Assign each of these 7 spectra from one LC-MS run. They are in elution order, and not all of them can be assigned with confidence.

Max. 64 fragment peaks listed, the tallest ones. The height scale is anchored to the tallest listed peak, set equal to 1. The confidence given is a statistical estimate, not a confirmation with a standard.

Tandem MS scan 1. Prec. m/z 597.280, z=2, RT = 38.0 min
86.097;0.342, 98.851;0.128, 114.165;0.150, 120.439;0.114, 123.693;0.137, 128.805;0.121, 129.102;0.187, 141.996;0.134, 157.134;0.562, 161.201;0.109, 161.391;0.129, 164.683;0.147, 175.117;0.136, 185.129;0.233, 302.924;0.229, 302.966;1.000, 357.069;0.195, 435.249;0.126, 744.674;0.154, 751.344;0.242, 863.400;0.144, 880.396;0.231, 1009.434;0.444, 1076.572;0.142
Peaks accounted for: [(175.117, "y1 +R"), (751.344, "y6"), (880.396, "y7 +E"), (1009.434, "y8 +E"), (185.129, "b2 +AL"), (157.134, "a2"), (86.097, "imm L/I")]
Proposed peptide: ALEENNNFSR (strong, 90%)
Protein: Stathmin-3 (STMN3, Q9NZ72)
Precursor neutral mass: 1192.545 Da
Residues whose order the peaks leave open: A1-L2, N5-S9

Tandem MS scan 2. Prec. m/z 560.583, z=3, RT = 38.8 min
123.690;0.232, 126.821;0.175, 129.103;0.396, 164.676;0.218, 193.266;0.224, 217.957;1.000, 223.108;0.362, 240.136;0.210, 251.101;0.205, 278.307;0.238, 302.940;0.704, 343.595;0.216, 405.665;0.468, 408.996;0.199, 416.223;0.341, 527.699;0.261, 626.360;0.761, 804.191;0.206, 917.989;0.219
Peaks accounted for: [(416.223, "y4"), (626.360, "y6 +PI"), (405.665, "b7++"), (527.699, "b9++ +ED")]
Proposed peptide: HGSFHEDEDPIGSPR (weak, 60%) / anything else (weak, 40%)
Precursor neutral mass: 1678.727 Da

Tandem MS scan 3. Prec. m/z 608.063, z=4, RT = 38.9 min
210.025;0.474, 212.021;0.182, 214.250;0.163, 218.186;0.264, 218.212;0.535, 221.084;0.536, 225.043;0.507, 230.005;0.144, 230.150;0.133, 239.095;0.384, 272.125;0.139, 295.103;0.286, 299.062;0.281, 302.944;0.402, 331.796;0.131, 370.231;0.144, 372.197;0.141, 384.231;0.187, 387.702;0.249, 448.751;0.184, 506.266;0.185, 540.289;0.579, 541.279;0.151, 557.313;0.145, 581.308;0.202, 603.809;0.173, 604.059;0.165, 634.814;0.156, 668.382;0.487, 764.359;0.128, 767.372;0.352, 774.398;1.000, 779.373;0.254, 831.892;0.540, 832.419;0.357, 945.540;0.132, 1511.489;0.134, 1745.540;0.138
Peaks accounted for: [(774.398, "y7"), (387.702, "y7++"), (581.308, "y11++"), (767.372, "y15++"), (831.892, "y16++ +E"), (372.197, "b3 +NRT"), (540.289, "b5 +PA"), (668.382, "b6 +K"), (384.231, "b7++ +V"), (448.751, "b8++ +E"), (506.266, "b9++ +D"), (634.814, "b12++ +AAD"), (603.809, "p-NH3++++"), (230.150, "TK internal"), (604.059, "p-NH3++++ iso1")]
Proposed peptide: NRTPAKVEDAADSATKPENLSSK (strong, 90%)
Protein: Proliferation marker protein Ki-67 (MKI67, P46013)
Precursor neutral mass: 2428.223 Da
Residues whose order the peaks leave open: N1-T3, P4-A5, A10-D12, S13-K16, P17-K23

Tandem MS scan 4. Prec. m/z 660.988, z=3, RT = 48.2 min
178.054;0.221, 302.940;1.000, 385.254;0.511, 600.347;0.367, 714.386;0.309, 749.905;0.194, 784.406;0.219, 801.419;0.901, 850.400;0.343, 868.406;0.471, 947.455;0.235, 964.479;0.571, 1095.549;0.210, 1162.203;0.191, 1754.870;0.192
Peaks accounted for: [(385.254, "y3 +PLR"), (600.347, "y5 +TN"), (714.386, "y6 +N"), (801.419, "y7 +S"), (964.479, "y8 +Y"), (947.455, "y8-NH3"), (868.406, "b9-H2O")]
Proposed peptide: TSLHTASSTMYSNTNPLR (strong, 90%)
Protein: Highly divergent homeobox (HDX, Q7Z353)
Precursor neutral mass: 1979.942 Da
Residues whose order the peaks leave open: T1-M10, T14-N15, P16-R18

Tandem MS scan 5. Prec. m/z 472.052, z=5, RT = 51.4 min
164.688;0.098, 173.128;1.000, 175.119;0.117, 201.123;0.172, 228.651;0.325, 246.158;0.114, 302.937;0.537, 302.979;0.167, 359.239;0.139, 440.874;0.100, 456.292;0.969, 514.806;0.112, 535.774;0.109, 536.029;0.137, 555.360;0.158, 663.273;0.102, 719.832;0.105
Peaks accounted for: [(175.119, "y1 +R"), (246.158, "y2 +A"), (359.239, "y3 +L"), (456.292, "y4 +P"), (228.651, "y4++"), (555.360, "y5 +V"), (201.123, "b2 +SL"), (173.128, "a2")]
Proposed peptide: SLQDGTREGFGHSTSLKVPLAR (strong, 90%)
Protein: Ligand-dependent corepressor (LCOR, Q96JN0)
Precursor neutral mass: 2355.224 Da
Residues whose order the peaks leave open: S1-L2, Q3-K17

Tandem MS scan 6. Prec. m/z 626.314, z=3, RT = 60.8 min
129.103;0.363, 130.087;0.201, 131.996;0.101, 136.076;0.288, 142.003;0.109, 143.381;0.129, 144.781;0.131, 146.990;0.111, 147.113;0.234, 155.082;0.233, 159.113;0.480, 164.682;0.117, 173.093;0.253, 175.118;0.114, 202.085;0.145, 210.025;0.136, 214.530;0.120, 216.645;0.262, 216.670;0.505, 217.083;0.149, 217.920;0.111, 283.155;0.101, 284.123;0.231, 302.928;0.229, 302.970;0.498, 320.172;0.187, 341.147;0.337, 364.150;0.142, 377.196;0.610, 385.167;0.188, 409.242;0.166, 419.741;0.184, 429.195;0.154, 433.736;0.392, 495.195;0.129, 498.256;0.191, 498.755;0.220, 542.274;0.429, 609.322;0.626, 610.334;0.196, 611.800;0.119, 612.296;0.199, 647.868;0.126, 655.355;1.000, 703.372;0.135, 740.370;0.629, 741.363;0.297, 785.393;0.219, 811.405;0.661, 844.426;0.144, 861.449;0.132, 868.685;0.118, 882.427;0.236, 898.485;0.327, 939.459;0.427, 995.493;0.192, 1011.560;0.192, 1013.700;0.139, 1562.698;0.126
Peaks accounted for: [(147.113, "y1 +K"), (409.242, "y3 +YV"), (609.322, "y5 +AE"), (740.370, "y6 +M"), (811.405, "y7 +A"), (882.427, "y8 +A"), (939.459, "y9 +G"), (611.800, "y12++ +PGE"), (429.195, "b4"), (542.274, "b5 +L"), (655.355, "b6 +L"), (995.493, "b10"), (498.256, "b10++"), (129.103, "y1-H2O"), (130.087, "y1-NH3"), (284.123, "PGE internal"), (341.147, "PGEG internal"), (364.150, "AEY internal"), (495.195, "MAEY internal"), (136.076, "imm Y"), (498.755, "b10++ iso1")]
Proposed peptide: YGHALLPGEGAAMAEYVK (very strong, 99%)
Precursor neutral mass: 1875.920 Da
Residues whose order the peaks leave open: Y1-A4, P7-E9, A14-E15, Y16-V17

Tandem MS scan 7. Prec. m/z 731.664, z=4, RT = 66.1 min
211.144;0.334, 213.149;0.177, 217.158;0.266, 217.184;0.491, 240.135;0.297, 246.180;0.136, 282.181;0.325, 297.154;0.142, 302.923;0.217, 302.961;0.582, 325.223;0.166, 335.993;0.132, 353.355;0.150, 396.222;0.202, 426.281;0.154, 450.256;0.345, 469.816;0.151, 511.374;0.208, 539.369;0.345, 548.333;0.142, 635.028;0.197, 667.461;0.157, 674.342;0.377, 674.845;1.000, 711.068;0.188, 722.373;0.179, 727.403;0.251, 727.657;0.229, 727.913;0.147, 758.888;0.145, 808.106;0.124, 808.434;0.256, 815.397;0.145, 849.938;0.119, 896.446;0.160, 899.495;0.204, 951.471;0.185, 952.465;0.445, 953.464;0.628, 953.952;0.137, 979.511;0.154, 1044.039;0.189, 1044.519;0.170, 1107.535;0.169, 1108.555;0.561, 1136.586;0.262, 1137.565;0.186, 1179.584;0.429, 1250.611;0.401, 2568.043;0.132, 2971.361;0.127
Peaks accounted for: [(1136.586, "y9"), (979.511, "y16++"), (1044.039, "y17++ +E"), (426.281, "b4"), (539.369, "b5 +I"), (667.461, "b6 +K"), (548.333, "b10++"), (635.028, "b17+++"), (711.068, "b19+++ +EV"), (808.106, "b21+++ +YQ"), (849.938, "y14-NH3++"), (325.223, "b6-H2O++"), (511.374, "a5"), (727.403, "p-NH3++++"), (727.657, "p-NH3++++ iso1"), (727.913, "p-NH3++++ iso2"), (808.434, "b21+++ iso1")]
Proposed peptide: RGVIIKGLEEITVHNKDEVYQILEK (strong, 90%)
Protein: Kinesin-like protein KIF11 (KIF11, P52732)
Precursor neutral mass: 2922.627 Da
Residues whose order the peaks leave open: R1-I4, G7-L8, I11-K16, E18-V19, Y20-Q21, I22-K25

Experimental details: The sample analysed here came from Homo sapiens. Affinity purification–mass spectrometry to identify interaction partners of the histone acetyltransferase KAT6A. FLAG-HA-tagged wild-type KAT6A, a winged helix WH1 KQ-AA DNA-binding mutant and a FLAG-HA-GFP control were stably expressed in HEK293 cells and immunoprecipitated, in biological triplicates. Digestion enzyme: trypsin. The spectra come from Q Exactive HF, and fragmentation was by HCD.